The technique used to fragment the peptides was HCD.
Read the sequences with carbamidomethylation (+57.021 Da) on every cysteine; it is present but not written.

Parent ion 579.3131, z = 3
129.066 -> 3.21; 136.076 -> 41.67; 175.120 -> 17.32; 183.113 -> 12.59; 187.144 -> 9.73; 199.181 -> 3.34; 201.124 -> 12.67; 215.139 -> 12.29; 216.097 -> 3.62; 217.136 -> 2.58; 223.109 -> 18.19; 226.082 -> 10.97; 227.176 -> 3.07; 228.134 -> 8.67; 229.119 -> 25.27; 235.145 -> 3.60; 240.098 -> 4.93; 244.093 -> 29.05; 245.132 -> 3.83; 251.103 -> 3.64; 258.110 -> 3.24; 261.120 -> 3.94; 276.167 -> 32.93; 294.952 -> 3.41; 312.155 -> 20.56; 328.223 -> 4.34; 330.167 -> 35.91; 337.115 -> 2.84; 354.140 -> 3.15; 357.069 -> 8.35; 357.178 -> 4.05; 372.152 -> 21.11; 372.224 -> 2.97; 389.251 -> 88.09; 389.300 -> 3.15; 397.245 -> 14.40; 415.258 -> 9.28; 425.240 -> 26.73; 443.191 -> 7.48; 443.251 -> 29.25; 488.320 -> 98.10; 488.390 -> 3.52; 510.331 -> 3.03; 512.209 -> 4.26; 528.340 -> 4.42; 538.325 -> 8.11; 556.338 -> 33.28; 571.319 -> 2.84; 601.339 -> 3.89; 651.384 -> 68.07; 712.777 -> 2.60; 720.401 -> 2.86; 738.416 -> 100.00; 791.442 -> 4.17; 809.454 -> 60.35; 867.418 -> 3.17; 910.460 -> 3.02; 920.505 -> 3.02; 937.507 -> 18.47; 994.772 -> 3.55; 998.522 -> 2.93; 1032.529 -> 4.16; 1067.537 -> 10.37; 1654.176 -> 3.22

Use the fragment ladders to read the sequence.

Precursor m/z 579.3131, charge 3+, neutral mass 1734.917 Da.

y fragments, read from the C-terminus, starting with one water and one proton (19.018):
y1 175.120: +156.102 = R
y2 276.167: +101.047 = T
y3 389.251: +113.084 = L/I
y4 488.320: +99.069 = V
y5 651.384: +163.064 = Y
y6 738.416: +87.032 = S
y7 809.454: +71.038 = A
y8 937.507: +128.053 = Q
Spacing between the final y ion and MH+: 798.42 = an open gap

The b ladder begins at 1.007 (a proton) and is read from the N-terminus:
b2 229.119: +228.112 = a gap that fits D + L/I, or E + V, or M + P (order open)
b3 330.167: +101.048 = T
b4 443.251: +113.084 = L/I
b5 556.338: +113.087 = L/I
b(n) 998.522: +442.184 = an open gap

Given the precursor mass, the b ion at 556.338 and the y ion at 937.507 break bonds that are 243.09 apart: a gap that fits D + Q, or E + N, or G + W (order open)

That gives (228.112 Da)TLL(243.09 Da)QASYVLTR; these steps do not settle the rest. Read L as L or I.

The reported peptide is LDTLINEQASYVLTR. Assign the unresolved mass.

LD accounts for the 228.112 gap (calc. 228.111).
NE accounts for the 243.09 gap (calc. 243.086).
Total: 1734.915 Da calculated, 1734.917 Da from the precursor.

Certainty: 99%
Fragment annotation:
175.120  y1 +R
276.167  y2 +T
389.251  y3 +L
488.320  y4 +V
651.384  y5 +Y
738.416  y6 +S
809.454  y7 +A
937.507  y8 +Q
229.119  b2 +LD
330.167  b3 +T
443.251  b4 +L
556.338  b5 +I
998.522  b9
372.224  y3-NH3
720.401  y6-H2O
791.442  y7-H2O
312.155  b3-H2O
425.240  b4-H2O
538.325  b5-H2O
910.460  b8-NH3
1067.537  b10-H2O
201.124  a2
415.258  a4
528.340  a5
187.144  TL-CO internal
199.181  LI-CO internal
215.139  TL internal
216.097  NE-CO internal
223.109  SY-CO internal
226.082  NE-H2O internal
227.176  LI internal
228.134  IN internal
240.098  EQ-H2O internal
244.093  NE internal
251.103  SY internal
258.110  EQ internal
328.223  TLI internal
354.140  NEQ-H2O internal
357.178  INE internal
372.152  NEQ internal
443.191  NEQA internal
136.076  imm. Y